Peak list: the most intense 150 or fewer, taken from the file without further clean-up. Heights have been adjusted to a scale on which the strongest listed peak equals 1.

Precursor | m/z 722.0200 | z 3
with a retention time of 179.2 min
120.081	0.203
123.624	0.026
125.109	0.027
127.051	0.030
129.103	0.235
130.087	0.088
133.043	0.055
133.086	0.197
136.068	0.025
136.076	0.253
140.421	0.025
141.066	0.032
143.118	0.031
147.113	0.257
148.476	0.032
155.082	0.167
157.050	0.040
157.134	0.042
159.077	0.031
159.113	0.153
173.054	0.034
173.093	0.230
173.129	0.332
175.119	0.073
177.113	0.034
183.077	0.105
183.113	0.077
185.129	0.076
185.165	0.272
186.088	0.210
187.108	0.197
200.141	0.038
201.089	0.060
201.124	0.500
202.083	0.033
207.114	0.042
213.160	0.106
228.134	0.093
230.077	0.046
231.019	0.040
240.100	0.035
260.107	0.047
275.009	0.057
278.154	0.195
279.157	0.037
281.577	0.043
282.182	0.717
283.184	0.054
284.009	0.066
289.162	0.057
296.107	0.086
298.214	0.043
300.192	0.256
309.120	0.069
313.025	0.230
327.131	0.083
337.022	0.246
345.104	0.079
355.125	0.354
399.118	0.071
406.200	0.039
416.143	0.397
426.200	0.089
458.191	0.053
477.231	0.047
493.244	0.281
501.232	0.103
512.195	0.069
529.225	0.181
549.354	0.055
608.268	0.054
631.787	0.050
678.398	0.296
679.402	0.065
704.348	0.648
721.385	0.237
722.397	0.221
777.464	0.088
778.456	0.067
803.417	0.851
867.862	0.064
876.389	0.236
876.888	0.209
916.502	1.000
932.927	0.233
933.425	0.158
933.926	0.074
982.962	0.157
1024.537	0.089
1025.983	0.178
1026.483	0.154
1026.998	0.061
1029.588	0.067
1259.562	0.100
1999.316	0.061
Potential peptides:
- LSVLNSEDELNRWDSQMK [90%]
Formula: C91H146N26O33S; Theoretical neutral mass: 2163.0266 Da; Precursor mass error: +5.3 ppm; Intensity explained: 31%; Backbone bonds with an ion: 8 of 17; Species: Homo sapiens
Ions assigned:
129.103 → y1-H2O
130.087 → y1-NH3
147.113 → y1
173.129 → a2
183.113 → b2-H2O
201.124 → b2
278.154 → y2
279.157 → y2 isotope
282.182 → b3-H2O
283.184 → b3-H2O isotope
300.192 → b3
493.244 → y4
608.268 → y5
876.389 → y14++
876.888 → y14++ isotope
932.927 → y15++
933.425 → y15++ isotope
933.926 → y15++ 2nd isotope
1025.983 → y17++
1026.483 → y17++ isotope

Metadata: The biological material was derived from Homo sapiens. The sample: strain: HEK293T; material: cells; method: Q Exactive, data-dependent MS/MS. Protein digestion was performed with trypsin. Tandem mass spectra were obtained by HCD.